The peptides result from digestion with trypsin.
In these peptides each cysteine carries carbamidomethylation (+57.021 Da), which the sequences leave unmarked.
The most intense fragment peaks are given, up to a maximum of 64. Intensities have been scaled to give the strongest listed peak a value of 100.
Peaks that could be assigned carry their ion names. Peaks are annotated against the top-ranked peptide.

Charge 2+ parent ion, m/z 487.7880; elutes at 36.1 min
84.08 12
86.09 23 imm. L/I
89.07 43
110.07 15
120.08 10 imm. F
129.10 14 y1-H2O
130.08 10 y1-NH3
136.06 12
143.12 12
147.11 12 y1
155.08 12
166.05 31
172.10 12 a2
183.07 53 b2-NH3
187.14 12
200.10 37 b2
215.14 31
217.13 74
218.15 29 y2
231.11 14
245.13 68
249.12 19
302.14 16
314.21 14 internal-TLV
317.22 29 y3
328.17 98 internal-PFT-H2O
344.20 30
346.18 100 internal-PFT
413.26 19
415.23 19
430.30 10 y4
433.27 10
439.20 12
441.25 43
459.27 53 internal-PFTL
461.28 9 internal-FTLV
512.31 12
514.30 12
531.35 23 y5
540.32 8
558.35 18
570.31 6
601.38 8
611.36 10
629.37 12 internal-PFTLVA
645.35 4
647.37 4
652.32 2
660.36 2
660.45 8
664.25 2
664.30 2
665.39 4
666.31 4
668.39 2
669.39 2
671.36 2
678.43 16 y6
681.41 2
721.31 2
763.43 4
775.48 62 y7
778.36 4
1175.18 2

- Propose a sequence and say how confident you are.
  AQPFTLVAK
Confidence: firm
Not ruled out: -

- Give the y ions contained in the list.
  y1, y2, y3, y4, y5, y6 and y7.

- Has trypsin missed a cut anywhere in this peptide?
  The peptide contains none.

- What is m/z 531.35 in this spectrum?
  m/z 531.35 is labelled y5, which refers to the last 5 residues (TLVAK), charge 1+.